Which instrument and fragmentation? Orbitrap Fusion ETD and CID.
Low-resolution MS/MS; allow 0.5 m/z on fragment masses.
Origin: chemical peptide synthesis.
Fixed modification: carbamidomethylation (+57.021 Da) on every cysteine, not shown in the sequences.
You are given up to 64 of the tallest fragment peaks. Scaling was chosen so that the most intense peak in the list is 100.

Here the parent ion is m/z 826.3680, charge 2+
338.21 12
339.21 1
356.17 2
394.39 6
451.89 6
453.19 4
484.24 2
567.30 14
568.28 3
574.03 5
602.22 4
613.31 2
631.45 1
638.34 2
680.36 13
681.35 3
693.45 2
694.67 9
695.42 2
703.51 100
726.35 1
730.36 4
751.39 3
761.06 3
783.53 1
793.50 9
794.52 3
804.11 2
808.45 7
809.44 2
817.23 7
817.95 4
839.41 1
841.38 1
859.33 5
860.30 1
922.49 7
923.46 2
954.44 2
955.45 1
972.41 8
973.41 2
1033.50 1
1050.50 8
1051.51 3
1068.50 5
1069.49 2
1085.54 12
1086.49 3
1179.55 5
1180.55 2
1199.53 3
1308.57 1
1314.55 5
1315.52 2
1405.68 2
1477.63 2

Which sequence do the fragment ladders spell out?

Precursor neutral mass is 1650.721 Da (m/z 826.3680, charge state 2+).

y ions: C-terminus first, starting mass water plus a proton (19.018):
y2 338.21: +319.19 = possibly R + Y (order not shown)
y3 453.19: +114.98 = D
y4 567.30: +114.11 = N
y5 680.36: +113.06 = L/I
y6 793.50: +113.14 = L/I
y7 922.49: +128.99 = E
y8 1050.50: +128.01 = K/Q
y9 1179.55: +129.05 = E
From the last y ion up to MH+: 472.18 = a stretch of undetermined residues

b ladder, read from the N-terminal end, beginning with a proton (1.007):
b 602.22: +601.21 = a stretch of undetermined residues
b 730.36: +128.14 = K/Q
b 859.33: +128.97 = E
b 972.41: +113.08 = L/I
b 1085.54: +113.13 = L/I
b 1199.53: +113.99 = N
b 1314.55: +115.02 = D
b 1477.63: +163.08 = Y
From the final b ion to the whole peptide (MH+ minus water): 156.09 = R

Partial sequence: [472.18 Da]E(K/Q)ELLNDYR. I and L are not distinguished.

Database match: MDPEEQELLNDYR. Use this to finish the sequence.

The gap of 472.18 is MDPE, calculated 472.163.
Its calculated mass is 1650.720 Da, and the precursor gives 1650.721.

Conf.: 0.90
Annotated peaks: 338.21 -> y2; 453.19 -> y3; 567.30 -> y4; 568.28 -> y4+i; 602.22 -> b5; 680.36 -> y5; 681.35 -> y5+i; 694.67 -> y11-18^2; 703.51 -> y11^2; 730.36 -> b6; 761.06 -> y12^2; 793.50 -> y6; 794.52 -> y6+i; 859.33 -> b7; 860.30 -> b7+i; 922.49 -> y7; 923.46 -> y7+i; 954.44 -> b8-18; 972.41 -> b8; 973.41 -> b8+i; 1050.50 -> y8; 1051.51 -> y8+i; 1068.50 -> b9-17; 1069.49 -> b9-17+i; 1085.54 -> b9; 1086.49 -> b9+i; 1179.55 -> y9; 1180.55 -> y9+i; 1199.53 -> b10; 1314.55 -> b11; 1315.52 -> b11+i; 1477.63 -> b12